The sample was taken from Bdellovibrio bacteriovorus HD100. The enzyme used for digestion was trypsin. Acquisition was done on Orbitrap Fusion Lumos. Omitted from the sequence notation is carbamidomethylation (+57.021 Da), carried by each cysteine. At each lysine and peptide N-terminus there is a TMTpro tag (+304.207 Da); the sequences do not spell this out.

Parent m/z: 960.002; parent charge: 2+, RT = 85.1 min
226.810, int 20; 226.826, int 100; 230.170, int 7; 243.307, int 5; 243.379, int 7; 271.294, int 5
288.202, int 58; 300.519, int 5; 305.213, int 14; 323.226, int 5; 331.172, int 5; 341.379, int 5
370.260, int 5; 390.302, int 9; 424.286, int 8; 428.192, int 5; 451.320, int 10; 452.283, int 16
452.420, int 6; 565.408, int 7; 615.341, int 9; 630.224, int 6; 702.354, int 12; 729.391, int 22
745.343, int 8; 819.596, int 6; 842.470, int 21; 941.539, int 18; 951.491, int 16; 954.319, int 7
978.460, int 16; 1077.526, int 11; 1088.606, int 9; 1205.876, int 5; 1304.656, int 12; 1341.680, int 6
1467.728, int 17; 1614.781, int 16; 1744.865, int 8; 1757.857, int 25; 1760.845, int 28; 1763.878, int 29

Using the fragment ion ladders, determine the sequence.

The precursor sits at m/z 960.002 with charge 2+, so the neutral mass is 1917.989 Da.

y series, read from the C-terminus, beginning at water plus a proton (19.018):
y2 288.202: +269.184 = possibly L/I + R (order not shown)
y? 702.354: +414.152 = a gap of unknown composition
y? 978.460: +276.106 = possibly E + F (order not shown)
y? 1077.526: +99.066 = V
y? 1304.656: +227.130 = possibly A + R, or L/I + N, or Q + V (order not shown)
y? 1467.728: +163.072 = Y
End of the y ladder to MH+: 451.27 = F with the terminal +304.21

In the b series, reading runs from the N-terminus and begins at a proton (1.007):
b1 452.283: +451.276 = F with the terminal +304.21
b2 615.341: +163.058 = Y
b3 729.391: +114.050 = N
b4 842.470: +113.079 = L/I
b5 941.539: +99.069 = V
b6 1088.606: +147.067 = F
b? 1744.865: +656.259 = a gap of unknown composition
What remains between the final b ion and the whole peptide (MH+, less water)? 156.12 = R

b 1088.606 plus y 702.354 differs from the neutral mass plus two protons by 129.04 = E
b 1744.865 plus y 288.202 differs from the neutral mass plus two protons by 113.06 = L/I

Sequence with mass gaps: FYNLVFE[414.152]LR. Mass does not tell L from I, so L stands for either.

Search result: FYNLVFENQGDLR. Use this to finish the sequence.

The gap of 414.152 is NQGD, calculated 414.150.
The whole peptide comes to 1917.991 Da, against 1917.989 measured.

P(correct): 0.99
Matched peaks:
y2 288.202
tag ion 305.213
a1 424.286
b1 452.283
b2 615.341
y6 702.354
b3 729.391
b4 842.470
b5 941.539
p-NH3++ 951.491
y8 978.460
y9 1077.526
b6 1088.606
y11 1304.656
y12 1467.728
b11-NH3 1614.781
b12 1744.865